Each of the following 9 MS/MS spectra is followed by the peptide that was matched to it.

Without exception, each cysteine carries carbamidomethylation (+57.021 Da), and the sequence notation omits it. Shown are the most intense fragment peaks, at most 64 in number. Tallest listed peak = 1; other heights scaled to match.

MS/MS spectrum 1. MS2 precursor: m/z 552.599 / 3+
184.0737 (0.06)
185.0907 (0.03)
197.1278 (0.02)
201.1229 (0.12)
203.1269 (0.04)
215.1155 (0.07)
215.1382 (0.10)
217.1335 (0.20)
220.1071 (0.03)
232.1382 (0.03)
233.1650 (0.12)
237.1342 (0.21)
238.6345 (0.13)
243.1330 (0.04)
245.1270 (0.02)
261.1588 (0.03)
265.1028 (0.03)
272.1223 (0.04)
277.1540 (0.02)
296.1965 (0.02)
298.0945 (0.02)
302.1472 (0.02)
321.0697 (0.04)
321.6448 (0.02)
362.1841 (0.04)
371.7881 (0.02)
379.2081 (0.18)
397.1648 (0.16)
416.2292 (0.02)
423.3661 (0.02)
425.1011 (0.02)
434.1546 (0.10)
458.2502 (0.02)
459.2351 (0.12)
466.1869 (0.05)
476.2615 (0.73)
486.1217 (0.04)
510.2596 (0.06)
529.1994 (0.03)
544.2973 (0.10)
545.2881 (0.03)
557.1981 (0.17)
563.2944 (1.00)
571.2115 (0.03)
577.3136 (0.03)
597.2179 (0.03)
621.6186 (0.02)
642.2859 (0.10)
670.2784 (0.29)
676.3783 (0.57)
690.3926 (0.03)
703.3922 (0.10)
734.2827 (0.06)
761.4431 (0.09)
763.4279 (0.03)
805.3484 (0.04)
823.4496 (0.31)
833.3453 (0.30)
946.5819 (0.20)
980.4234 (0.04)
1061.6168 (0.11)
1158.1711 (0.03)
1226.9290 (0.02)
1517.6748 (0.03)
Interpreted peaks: {"y5+": 563.29, "y4+": 476.26, "y6+": 676.38, "y7+": 823.45, "b6+": 833.35, "b5+": 670.28, "b2+": 237.13, "int PF-CO": 217.13, "y3+": 379.21, "b4+": 557.20, "b3+": 397.16, "y4++": 238.63, "y4-NH3+": 459.24, "int IS": 201.12, "int FI-CO": 233.17, "int CCL": 434.15, "a5+": 642.29, "y2-NH3+": 215.12, "a6+": 805.35, "b7+": 980.42, "int CC": 321.07, "y3-NH3+": 362.18, "a4+": 529.20, "int FI": 261.16, "int CCLY": 597.22, "int HCCL": 571.21, "int SP": 185.09, "y2+": 232.14, "y5-H2O+": 545.29, "y4-H2O+": 458.25, "int PF": 245.13, "int LY": 277.15, "int HC": 298.09, "int PFG": 302.15}
Candidate peptides:
1. VHCCLYFISPFGR [very high]
Explained intensity: 79% | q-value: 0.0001 | Protein match: Septin-1 (SEPTIN1, Q8WYJ6)

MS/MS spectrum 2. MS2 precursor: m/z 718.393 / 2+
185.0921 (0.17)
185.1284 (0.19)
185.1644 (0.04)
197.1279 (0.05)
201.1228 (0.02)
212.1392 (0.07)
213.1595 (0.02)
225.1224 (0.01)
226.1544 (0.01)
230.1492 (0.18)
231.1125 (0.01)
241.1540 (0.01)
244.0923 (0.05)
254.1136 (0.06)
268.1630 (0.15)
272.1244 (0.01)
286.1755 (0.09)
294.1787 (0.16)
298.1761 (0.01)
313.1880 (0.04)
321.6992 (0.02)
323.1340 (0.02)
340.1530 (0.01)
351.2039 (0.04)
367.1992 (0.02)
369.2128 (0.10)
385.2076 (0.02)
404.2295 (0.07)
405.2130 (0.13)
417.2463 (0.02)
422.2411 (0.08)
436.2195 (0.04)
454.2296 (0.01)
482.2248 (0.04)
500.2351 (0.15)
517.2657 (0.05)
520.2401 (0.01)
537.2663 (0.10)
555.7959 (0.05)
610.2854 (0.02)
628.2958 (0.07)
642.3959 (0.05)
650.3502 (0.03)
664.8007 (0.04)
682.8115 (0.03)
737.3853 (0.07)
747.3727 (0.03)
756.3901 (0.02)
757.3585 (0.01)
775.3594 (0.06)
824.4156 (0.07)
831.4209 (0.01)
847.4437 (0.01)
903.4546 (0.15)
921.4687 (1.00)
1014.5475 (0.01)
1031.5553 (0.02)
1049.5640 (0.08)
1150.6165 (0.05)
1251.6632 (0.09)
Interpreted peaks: {"y8+": 921.47, "b2+": 185.13, "int TK": 230.15, "int PS": 185.09, "y2+": 294.18, "b3-H2O+": 268.16, "y8-H2O+": 903.45, "int PSSLD": 500.24, "y3-NH3+": 405.21, "b4-H2O+": 369.21, "y4+": 537.27, "b3+": 286.18, "y11+": 1251.66, "y9+": 1049.56, "y3+": 422.24, "y3-H2O+": 404.23, "int TK-H2O": 212.14, "int PSSLDQ": 628.30, "y7+": 824.42, "y6+": 737.39, "int PSS-H2O": 254.11, "y10+": 1150.62, "int DQ": 244.09, "int KPS": 313.19, "y5+": 650.35, "y9-H2O+": 1031.56, "int SL": 201.12, "b8-NH3++": 385.21, "int KP": 226.15, "y4-NH3+": 520.24, "b10+": 1014.55, "int PSS": 272.12, "b6-NH3++": 298.18}
Candidate peptides:
1. ALTTKPSSLDQFK [very high]
Explained intensity: 83% | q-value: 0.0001 | Protein match: Engulfment and cell motility protein 1 (ELMO1, Q92556)

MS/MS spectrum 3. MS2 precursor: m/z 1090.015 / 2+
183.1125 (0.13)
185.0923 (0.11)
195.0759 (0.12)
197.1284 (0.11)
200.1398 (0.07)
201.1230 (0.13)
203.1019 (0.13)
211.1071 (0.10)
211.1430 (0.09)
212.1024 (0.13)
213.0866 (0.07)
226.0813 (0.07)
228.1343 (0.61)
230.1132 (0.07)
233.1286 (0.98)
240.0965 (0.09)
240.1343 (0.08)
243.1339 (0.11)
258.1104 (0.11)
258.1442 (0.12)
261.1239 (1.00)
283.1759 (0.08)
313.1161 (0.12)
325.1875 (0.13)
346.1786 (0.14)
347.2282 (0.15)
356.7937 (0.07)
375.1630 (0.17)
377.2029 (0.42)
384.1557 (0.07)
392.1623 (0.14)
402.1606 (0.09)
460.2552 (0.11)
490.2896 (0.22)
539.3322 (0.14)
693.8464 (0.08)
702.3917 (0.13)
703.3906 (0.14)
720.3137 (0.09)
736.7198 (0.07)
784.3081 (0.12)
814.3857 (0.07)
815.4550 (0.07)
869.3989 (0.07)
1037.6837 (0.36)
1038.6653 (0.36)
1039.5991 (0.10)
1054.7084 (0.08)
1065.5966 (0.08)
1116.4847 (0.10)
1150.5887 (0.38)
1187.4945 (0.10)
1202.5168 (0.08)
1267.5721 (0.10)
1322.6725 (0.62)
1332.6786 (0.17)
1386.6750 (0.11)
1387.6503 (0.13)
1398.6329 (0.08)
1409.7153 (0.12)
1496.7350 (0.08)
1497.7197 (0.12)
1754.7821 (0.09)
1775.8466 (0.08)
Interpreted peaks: {"y11-CH4SO+": 1322.67, "b2+": 228.13, "y3+": 377.20, "y4+": 490.29, "b3+": 325.19, "y12-CH4SO+": 1409.72, "y2-H2O+": 258.14, "y11+": 1386.68, "b10+": 1187.49, "b2-NH3+": 211.11, "y9-CH4SO+": 1065.60, "y11++": 693.85, "y13-CH4SO+": 1496.74, "a2+": 200.14, "y7-CH4SO+": 815.46}
Candidate peptides:
1. INPYMSSPCHIEM(+15.99)ILTEK [high]
Explained intensity: 28% | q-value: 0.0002 | Protein match: Large ribosomal subunit protein uL22 (RPL17, P18621)

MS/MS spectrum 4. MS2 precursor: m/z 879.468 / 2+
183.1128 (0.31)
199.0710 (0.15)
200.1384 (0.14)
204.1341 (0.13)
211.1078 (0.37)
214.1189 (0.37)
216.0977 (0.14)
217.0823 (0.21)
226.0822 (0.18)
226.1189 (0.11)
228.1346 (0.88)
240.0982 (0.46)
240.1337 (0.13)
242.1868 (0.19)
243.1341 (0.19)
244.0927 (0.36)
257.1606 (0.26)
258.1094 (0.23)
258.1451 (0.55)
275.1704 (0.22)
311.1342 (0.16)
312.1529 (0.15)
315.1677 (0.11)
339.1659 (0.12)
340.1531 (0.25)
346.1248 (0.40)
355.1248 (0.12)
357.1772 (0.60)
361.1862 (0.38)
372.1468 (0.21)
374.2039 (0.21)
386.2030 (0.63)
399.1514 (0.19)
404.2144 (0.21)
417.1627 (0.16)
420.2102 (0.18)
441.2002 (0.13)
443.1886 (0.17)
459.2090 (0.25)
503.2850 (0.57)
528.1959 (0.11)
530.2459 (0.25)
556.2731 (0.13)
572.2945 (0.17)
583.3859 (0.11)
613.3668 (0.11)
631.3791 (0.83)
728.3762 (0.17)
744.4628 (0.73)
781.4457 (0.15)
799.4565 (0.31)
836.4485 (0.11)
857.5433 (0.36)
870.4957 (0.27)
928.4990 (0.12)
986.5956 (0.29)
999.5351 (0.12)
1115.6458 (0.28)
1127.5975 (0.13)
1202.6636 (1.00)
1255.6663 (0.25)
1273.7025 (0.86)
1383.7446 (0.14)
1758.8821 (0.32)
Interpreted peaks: {"y10+": 1202.66, "b2+": 228.13, "y11+": 1273.70, "y5+": 631.38, "y6+": 744.46, "y3-H2O+": 386.20, "b3+": 357.18, "y4+": 503.29, "y2-NH3+": 258.15, "int EQ-H2O": 240.10, "int SEE": 346.12, "b2-NH3+": 211.11, "int NE": 244.09, "y7+": 857.54, "y8+": 986.60, "y2-H2O+": 257.16, "b3-NH3+": 340.15, "b11+": 1255.67, "int SEEI": 459.21, "int EQ": 258.11, "y2+": 275.17, "y3+": 404.21, "int SE": 217.08, "int LK": 242.19, "int EI": 243.13, "int NE-H2O": 226.08, "int NEQA": 443.19, "int ASEE": 417.16, "int SE-H2O": 199.07, "y12-H2O+": 1383.74, "int NE-CO": 216.10, "a2+": 200.14, "b5+": 556.27, "b3-H2O+": 339.17, "y5-H2O+": 613.37}
Candidate peptides:
1. LNEQASEEILKVEQK [very high]
Explained intensity: 70% | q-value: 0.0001 | Protein match: Protein SET (SET, Q01105)

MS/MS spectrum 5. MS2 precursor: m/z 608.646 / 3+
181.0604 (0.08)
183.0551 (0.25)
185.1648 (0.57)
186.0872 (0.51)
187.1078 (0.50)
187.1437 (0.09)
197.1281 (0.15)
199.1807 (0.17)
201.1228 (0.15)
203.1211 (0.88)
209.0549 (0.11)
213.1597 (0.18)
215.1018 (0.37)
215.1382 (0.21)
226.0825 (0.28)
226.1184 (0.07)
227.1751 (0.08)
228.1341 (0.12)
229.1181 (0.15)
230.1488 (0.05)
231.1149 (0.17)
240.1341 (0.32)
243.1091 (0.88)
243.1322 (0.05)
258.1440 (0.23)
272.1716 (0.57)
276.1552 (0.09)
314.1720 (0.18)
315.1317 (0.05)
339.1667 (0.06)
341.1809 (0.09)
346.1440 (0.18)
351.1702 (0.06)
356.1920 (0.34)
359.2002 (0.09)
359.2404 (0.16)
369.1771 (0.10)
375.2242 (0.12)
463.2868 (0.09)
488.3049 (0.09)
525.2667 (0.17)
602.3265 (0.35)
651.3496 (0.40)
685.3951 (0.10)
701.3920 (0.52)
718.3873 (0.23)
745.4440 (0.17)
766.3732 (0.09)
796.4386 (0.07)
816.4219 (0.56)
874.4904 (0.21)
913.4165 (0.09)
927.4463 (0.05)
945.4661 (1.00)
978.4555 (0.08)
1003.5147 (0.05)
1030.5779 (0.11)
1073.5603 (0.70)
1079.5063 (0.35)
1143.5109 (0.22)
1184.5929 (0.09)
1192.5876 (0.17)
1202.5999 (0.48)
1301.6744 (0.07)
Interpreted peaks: {"a2+": 185.16, "y6+": 651.35, "y10-CH4SO+": 1079.51, "y10+": 1143.51, "b2+": 213.16, "y11-CH4SO+": 1192.59, "y8+": 913.42, "y7+": 766.37, "y4+": 463.29, "y9-CH4SO+": 978.46}
Candidate peptides:
1. VINQILTEM(+15.99)DGMSTKK [high]
Explained intensity: 15% | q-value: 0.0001 | Protein match: Transitional endoplasmic reticulum ATPase (VCP, P55072)

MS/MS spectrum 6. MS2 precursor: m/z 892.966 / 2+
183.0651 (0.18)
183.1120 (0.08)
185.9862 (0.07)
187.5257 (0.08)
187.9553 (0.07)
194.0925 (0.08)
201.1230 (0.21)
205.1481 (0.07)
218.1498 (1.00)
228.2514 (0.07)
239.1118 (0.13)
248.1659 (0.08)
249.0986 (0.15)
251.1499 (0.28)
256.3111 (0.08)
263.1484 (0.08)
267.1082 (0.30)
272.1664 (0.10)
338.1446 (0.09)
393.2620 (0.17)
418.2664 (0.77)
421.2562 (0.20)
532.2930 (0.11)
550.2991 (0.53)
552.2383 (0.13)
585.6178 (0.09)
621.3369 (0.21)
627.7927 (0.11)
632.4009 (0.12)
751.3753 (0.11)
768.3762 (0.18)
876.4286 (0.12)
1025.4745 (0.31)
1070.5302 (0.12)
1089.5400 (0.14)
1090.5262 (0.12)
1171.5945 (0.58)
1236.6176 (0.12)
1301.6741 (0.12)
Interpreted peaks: {"y2+": 218.15, "y4+": 418.27, "b5+": 550.30, "b9+": 1025.47, "int HE": 267.11, "int IH": 251.15, "b6+": 621.34, "y2-NH3+": 201.12, "b4+": 421.26, "b7+": 768.38, "a4+": 393.26, "int HE-H2O": 249.10, "b10-CH4SO+": 1089.54, "y6+": 632.40, "y13++": 751.38, "b11++": 627.79, "b5-H2O+": 532.29, "int HEA": 338.14}
Candidate peptides:
1. VAIHEAM(+15.99)EQQTISIAK [very high]
Explained intensity: 66% | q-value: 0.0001 | Protein match: DNA replication licensing factor MCM5 (MCM5, P33992)

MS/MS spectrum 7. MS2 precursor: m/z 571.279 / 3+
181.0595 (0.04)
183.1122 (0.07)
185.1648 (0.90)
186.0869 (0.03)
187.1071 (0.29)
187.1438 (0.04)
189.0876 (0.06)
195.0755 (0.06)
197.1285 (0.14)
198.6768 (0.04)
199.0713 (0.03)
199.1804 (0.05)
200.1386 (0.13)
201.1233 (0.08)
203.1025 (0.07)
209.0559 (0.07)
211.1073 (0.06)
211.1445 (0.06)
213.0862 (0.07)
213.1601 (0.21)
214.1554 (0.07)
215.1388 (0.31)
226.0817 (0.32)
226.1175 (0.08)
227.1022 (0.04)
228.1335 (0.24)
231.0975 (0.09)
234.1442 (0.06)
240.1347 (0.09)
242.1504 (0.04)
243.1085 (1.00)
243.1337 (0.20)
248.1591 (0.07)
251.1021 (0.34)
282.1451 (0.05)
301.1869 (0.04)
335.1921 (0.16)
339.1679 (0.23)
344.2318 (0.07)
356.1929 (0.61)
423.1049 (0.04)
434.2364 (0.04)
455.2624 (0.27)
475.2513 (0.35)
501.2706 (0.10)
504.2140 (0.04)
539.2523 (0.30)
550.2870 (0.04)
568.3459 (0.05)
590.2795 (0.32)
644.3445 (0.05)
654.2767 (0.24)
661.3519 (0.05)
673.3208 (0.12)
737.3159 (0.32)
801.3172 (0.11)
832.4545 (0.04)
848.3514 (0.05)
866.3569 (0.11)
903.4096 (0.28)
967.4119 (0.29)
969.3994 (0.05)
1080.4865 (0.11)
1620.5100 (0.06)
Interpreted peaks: {"a2+": 185.16, "int INQ": 356.19, "y5-CH4SO+": 475.25, "y7-CH4SO+": 737.32, "y6-CH4SO+": 590.28, "y5+": 539.25, "b4+": 455.26, "y6+": 654.28, "b2+": 213.16, "y3+": 335.19, "y7+": 801.32, "y8-CH4SO+": 866.36, "y10-CH4SO+": 1080.49, "y2+": 248.16, "b5+": 568.35}
Candidate peptides:
1. VINQILTEM(+15.99)DGM(+15.99)STK [very high]
Explained intensity: 41% | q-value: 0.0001 | Protein match: Transitional endoplasmic reticulum ATPase (VCP, P55072)

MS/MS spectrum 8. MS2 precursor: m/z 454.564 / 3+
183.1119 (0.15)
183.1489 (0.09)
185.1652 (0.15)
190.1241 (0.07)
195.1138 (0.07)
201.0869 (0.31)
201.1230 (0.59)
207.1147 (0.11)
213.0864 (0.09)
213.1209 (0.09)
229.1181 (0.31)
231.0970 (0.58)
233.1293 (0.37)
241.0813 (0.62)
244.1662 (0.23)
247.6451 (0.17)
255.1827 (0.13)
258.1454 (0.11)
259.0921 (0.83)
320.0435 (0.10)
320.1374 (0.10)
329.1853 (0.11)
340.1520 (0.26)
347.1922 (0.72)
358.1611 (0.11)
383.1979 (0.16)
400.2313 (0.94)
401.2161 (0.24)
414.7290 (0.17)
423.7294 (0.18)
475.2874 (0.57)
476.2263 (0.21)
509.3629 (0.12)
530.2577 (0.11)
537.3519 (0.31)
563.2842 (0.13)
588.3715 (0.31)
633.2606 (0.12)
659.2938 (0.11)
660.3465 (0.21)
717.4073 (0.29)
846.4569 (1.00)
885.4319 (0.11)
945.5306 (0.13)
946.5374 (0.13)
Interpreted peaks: {"y7+": 846.46, "y3+": 347.19, "y4+": 475.29, "y5+": 588.37, "y6+": 717.41, "int EEV-H2O": 340.15, "y7++": 423.73, "y7-H2O++": 414.73, "y8+ isotope": 946.54, "y8+": 945.53, "y2-H2O+": 258.15, "y3-H2O+": 329.19, "int EEV": 358.16}
Candidate peptides:
1. SAEEVEEIKAEK [very high]
Explained intensity: 34% | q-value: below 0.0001 | Protein match: Peptidyl-prolyl cis-trans isomerase-like 4 (PPIL4, Q8WUA2)

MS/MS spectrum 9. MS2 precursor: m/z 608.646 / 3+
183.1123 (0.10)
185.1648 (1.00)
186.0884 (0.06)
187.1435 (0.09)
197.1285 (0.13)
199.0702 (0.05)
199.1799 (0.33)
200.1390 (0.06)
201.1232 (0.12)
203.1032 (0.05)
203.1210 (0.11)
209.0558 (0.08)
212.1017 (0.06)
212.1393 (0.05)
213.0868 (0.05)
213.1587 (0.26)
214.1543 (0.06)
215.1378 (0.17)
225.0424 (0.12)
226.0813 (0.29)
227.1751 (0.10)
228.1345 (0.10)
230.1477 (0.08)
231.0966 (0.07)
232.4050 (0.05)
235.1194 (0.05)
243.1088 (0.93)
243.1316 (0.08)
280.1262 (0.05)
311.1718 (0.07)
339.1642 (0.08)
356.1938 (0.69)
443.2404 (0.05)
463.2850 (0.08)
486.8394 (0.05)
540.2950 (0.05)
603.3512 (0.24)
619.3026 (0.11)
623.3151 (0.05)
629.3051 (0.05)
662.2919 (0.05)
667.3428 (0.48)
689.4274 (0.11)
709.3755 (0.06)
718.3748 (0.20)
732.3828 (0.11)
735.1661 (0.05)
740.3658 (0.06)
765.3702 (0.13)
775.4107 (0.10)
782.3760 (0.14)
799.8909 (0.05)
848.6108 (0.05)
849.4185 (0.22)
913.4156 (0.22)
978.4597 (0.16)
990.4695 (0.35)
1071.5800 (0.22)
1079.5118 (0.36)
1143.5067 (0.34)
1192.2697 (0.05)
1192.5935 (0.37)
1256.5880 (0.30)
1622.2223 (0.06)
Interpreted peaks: {"a2+": 185.16, "int INQ": 356.19, "y6+": 667.34, "y11-CH4SO+": 1192.59, "y10-CH4SO+": 1079.51, "y10+": 1143.51, "y11+": 1256.59, "b2+": 213.16, "y6-CH4SO+": 603.35, "y8+": 913.42, "y8-CH4SO+": 849.42, "y7-CH4SO+": 718.37, "y9-CH4SO+": 978.46, "y7+": 782.38, "y4+": 463.29, "y13-H2O++": 740.37}
Candidate peptides:
1. VINQILTEMDGM(+15.99)STKK [high]
Explained intensity: 49% | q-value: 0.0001 | Protein match: Transitional endoplasmic reticulum ATPase (VCP, P55072)

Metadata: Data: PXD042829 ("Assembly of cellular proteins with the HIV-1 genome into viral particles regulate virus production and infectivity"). Species sampled: Homo sapiens. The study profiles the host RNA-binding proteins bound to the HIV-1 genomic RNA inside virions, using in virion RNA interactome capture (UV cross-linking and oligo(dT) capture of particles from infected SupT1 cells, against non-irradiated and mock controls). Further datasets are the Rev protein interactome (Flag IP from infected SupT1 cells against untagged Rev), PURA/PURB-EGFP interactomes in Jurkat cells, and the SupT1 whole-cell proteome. Proteins were subjected to digestion with trypsin. MS used: Q Exactive. These are deconvoluted peaks, so an ion of higher charge, the precursor included, can appear at its 1+ m/z.